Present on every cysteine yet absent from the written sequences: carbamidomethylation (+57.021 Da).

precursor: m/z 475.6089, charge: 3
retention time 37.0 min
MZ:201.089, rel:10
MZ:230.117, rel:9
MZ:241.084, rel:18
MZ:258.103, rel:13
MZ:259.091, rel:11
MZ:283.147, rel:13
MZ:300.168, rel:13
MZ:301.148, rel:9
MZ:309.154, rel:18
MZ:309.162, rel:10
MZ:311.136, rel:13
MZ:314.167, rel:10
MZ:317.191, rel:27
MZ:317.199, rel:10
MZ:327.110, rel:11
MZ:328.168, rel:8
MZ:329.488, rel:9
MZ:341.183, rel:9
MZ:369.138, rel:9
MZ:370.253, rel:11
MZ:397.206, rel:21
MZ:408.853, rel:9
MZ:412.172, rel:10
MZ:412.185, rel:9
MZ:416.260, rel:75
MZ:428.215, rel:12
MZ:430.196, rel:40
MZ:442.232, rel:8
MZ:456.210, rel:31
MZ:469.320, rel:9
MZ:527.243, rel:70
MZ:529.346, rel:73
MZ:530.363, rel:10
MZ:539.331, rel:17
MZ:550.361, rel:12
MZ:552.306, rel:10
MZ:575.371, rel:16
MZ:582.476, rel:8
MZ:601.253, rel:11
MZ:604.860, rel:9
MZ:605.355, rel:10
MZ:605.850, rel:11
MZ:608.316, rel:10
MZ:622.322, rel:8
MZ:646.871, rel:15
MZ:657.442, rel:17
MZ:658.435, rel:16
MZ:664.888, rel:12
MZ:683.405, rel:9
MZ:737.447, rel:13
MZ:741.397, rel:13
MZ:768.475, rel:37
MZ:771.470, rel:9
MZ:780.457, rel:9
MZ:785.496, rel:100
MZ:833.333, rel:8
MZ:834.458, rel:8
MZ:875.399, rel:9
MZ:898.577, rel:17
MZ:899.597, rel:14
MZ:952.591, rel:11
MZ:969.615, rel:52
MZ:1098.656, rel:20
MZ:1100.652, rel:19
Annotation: y(3) +AAR (317.191), y(4) +V (416.260), y(5) +L (529.346), y(6) +K (657.442), y(7) +Q (785.496), y(8) +I (898.577), y(9) +A (969.615), y(10) +E (1098.656), b(4) (456.210), b(5) +A (527.243), y(3)-NH3 (300.168), y(7)-NH3 (768.475), y(9)-NH3 (952.591), y(11)-H2O++ (604.860), y(11)-NH3++ (605.355), b(3)-H2O (309.154), b(6)-H2O (622.322), a(4) (428.215), internal EAI (314.167)
Putative IDs:
1. PTQEAIQKLVAAR - very strong, 99%
Molecular formula: C62H109N19O19; Bond coverage: 8 of 12; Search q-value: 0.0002; Taxon: Escherichia coli; Termini: one end was not made by the enzyme; Residues whose order the peaks leave open: P1-Q3, A11-R13

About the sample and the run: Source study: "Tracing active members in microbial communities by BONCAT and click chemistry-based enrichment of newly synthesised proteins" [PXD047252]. Organisms in this study: Saccharomyces cerevisiae and Escherichia coli str. K-12 substr. W3110. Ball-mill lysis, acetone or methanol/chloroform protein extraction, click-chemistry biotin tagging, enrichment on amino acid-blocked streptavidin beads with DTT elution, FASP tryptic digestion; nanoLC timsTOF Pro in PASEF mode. Experimental condition: extract: newly synthesised protein eluate (amino acid-blocked streptavidin beads). The digesting enzyme was trypsin. Recorded on Bruker Daltonics timsTOF series.